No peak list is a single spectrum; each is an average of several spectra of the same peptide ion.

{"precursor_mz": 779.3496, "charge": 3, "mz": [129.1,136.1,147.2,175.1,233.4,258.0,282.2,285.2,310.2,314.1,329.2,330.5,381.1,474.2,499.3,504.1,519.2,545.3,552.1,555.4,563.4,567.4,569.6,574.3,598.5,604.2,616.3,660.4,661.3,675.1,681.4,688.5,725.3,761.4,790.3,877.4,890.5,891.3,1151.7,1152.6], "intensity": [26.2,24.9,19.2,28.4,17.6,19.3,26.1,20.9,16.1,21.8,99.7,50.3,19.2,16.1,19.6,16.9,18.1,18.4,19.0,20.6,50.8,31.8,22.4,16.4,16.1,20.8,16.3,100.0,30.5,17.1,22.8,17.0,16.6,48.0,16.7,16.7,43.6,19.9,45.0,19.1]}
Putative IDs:
1. GSAS[+79.9663]PYASSPSLGGFETPPHPGR [0.70]
2. GSASPYASS[+79.9663]PSLGGFETPPHPGR [0.15]
3. GS[+79.9663]ASPYASSPSLGGFETPPHPGR [0.10]
Fragment assignments for the leading candidate: 660.4 = y6; 329.2 = y3; 563.4 = y5; 761.4 = y7; 1151.7 = y11; 890.5 = y8; 567.4 = y11-H2O^2; 661.3 = y6 isotope; 175.1 = y1; 282.2 = y5^2; 136.1 = immonium Y; 285.2 = b4-H3PO4; 891.3 = y8 isotope; 1152.6 = y11 isotope; 545.3 = b6-H3PO4 or y5-H2O; 519.2 = y9^2; 675.1 = b15-H3PO4^2 or y20-H3PO4^3; 790.3 = b9-H3PO4 or b17-H3PO4^2; 616.3 = b7-H3PO4

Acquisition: organism=Zea mays. The fragments were produced by HCD. Low-resolution MS/MS; allow 0.5 m/z on fragment masses.